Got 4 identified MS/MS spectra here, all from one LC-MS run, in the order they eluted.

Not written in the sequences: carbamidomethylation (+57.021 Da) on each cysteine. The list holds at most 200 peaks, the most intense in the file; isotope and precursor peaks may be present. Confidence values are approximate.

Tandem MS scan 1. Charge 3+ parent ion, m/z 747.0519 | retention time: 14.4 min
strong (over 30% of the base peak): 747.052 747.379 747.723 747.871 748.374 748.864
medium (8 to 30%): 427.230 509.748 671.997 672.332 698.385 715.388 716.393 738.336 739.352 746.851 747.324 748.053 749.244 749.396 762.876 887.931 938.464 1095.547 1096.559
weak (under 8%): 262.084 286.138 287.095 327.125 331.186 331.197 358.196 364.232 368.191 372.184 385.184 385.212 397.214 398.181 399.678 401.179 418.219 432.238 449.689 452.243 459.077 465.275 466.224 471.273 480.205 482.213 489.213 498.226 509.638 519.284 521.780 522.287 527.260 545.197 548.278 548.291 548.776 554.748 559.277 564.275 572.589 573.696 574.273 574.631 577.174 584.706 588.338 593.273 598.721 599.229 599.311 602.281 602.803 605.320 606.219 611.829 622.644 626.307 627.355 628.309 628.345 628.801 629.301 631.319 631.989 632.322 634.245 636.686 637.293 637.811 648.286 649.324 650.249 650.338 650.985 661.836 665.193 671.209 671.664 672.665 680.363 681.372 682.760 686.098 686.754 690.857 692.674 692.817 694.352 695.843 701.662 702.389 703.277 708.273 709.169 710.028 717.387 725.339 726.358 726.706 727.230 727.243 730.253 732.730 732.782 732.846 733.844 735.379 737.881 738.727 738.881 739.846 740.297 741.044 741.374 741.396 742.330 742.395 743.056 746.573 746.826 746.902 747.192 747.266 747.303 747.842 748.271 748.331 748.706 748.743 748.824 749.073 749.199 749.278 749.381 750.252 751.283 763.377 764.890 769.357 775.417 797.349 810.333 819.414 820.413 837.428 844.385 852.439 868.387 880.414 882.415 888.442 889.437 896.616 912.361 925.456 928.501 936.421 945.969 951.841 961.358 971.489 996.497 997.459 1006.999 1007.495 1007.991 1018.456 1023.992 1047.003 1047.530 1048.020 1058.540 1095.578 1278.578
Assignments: 747.052: prec+++; 715.388: y7; 716.393: y7 13C; 672.332: y18+++ 13C2; 762.876: b13++; 887.931: y16++; 671.997: y18+++ 13C; 698.385: y7-NH3; 938.464: y17++; 637.811: b11++; 465.275: b4; 694.352: b12++; 602.281: b10++; 672.665: y18+++ 13C3; 1007.495: y18++ 13C; 680.363: y13++; 741.374: prec-NH3+++; 364.232: b3; 611.829: y12++; 671.664: y18+++; 880.414: b7; 331.197: y3; 519.284: y5; 852.439: y8; 358.196: y7++; 418.219: y8-NH3++; 819.414: y15++; 763.377: b13++ 13C; 1007.991: y18++ 13C2; 286.138: internal STP; 629.301: b11-H2O++ 13C; 737.881: y14++; 945.969: b17-H2O++; 741.044: prec-H2O+++; 1006.999: y18++; 1047.003: b19++; 432.238: y4; 628.801: b11-H2O++
Putative IDs:
- LLHTHYDHVSALHPVSTPSK [90%]

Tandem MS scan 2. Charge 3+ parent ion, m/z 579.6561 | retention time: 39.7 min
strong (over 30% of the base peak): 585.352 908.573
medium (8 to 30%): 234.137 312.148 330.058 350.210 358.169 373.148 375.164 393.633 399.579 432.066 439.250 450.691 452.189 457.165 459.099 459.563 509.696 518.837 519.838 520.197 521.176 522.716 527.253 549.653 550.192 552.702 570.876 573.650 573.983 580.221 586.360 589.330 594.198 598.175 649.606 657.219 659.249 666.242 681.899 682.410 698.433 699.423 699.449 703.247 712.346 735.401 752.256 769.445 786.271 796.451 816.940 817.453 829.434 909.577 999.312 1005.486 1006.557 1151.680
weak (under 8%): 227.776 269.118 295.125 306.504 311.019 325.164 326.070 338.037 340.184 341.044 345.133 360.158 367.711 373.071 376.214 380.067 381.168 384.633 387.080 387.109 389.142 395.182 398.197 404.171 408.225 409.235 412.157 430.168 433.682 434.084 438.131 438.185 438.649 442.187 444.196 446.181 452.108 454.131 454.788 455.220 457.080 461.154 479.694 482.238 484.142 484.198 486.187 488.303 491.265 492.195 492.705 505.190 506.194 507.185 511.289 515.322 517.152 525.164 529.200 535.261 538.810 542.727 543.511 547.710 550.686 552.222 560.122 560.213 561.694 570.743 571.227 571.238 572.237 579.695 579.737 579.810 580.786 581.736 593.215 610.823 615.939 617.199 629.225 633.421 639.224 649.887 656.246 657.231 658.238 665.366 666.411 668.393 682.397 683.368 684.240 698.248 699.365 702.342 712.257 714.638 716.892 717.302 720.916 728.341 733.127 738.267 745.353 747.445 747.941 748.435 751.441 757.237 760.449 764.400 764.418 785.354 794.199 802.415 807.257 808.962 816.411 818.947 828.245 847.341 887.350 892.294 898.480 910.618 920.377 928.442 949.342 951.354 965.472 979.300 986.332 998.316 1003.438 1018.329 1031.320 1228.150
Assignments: 585.352: y5; 908.573: y8; 586.360: y5 13C; 698.433: y6; 909.577: y8 13C; 681.899: y12-H2O++; 573.983: prec-H2O+++ 13C; 573.650: prec-H2O+++; 439.250: internal PLVE; 1151.680: y10; 518.837: y9++; 454.788: y8++; 747.941: y13++ 13C; 488.303: y4; 747.445: y13++; 682.397: y12-H2O++ 13C; 455.220: b8-NH3++
Putative IDs:
- NELQTDKPIIPLVEK [90%]

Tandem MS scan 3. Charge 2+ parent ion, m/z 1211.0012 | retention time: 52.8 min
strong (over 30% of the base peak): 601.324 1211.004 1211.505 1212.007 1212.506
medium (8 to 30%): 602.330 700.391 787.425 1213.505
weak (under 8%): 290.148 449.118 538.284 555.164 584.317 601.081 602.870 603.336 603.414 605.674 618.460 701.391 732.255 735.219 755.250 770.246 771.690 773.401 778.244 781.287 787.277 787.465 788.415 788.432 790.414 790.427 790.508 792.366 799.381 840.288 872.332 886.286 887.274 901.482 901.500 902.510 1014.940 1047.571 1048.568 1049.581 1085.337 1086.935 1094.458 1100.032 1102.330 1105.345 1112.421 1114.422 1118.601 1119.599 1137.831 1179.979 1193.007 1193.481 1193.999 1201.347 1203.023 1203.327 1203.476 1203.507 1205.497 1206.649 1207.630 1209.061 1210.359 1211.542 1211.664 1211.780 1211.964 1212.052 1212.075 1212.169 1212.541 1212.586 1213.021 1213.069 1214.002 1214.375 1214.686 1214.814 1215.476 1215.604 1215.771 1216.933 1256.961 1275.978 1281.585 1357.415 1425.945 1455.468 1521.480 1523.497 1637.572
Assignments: 601.324: y5; 1211.004: prec++; 1211.505: prec++ 13C; 602.330: y5 13C; 787.425: y7; 700.391: y6; 555.164: b4; 1118.601: y10; 603.336: y5 13C2; 1119.599: y10 13C; 1102.330: b9; 290.148: y2; 1357.415: b12-NH3; 701.391: y6 13C; 770.246: b6; 788.432: y7 13C; 1047.571: y9
Putative IDs:
- SFCCQSDGCNSAFLSVPLTDR [90%]

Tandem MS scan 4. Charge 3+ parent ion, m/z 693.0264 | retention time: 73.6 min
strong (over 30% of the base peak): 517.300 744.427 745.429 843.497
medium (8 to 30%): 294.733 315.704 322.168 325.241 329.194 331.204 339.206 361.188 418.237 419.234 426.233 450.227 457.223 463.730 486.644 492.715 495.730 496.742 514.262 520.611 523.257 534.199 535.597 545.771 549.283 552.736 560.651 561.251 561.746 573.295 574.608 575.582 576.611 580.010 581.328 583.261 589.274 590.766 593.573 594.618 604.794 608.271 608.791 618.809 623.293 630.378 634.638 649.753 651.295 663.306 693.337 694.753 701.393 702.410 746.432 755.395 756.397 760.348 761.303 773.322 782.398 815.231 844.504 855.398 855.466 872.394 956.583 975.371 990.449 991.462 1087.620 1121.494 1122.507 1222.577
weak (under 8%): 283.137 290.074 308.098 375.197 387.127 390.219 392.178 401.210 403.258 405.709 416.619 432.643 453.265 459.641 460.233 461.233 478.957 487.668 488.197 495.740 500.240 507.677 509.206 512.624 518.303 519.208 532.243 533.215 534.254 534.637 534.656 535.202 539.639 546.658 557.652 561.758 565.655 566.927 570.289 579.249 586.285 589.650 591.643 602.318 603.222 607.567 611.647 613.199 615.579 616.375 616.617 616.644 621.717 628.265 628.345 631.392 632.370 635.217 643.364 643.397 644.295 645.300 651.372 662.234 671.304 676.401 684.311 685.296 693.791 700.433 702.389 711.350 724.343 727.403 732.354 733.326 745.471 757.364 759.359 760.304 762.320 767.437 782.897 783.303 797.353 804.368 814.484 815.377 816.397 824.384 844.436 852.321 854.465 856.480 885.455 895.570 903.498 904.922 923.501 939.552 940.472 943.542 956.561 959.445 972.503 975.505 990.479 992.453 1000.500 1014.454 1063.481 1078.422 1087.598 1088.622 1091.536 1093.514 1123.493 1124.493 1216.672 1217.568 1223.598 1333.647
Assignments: 517.300: y5; 744.427: y7; 843.497: y8; 745.429: y7 13C; 1122.507: b9 13C; 630.378: y6; 1121.494: b9; 844.504: y8 13C; 701.393: b6; 990.449: b8; 418.237: y4; 331.204: y3; 746.432: y7 13C2; 1087.620: y10; 561.251: b9++; 956.583: y9; 534.199: internal ICEM; 315.704: y6++; 608.791: b10-H2O++; 552.736: b9-NH3++; 561.758: b9++ 13C; 570.289: b5-H2O; 1088.622: y10 13C; 495.740: b8++; 401.210: y4-NH3; 1093.514: a9; 518.303: y5 13C; 1333.647: b11; 1217.568: b10-NH3; 724.343: b12++; 939.552: y9-NH3; 727.403: y7-NH3; 1216.672: y11
Putative IDs:
- SFKPQICEMIVNLVSVGR [99%]

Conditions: Conditions of this sample: organism: Macaca fascicularis; material: sperm. The protease here was trypsin. Run on timsTOF Pro.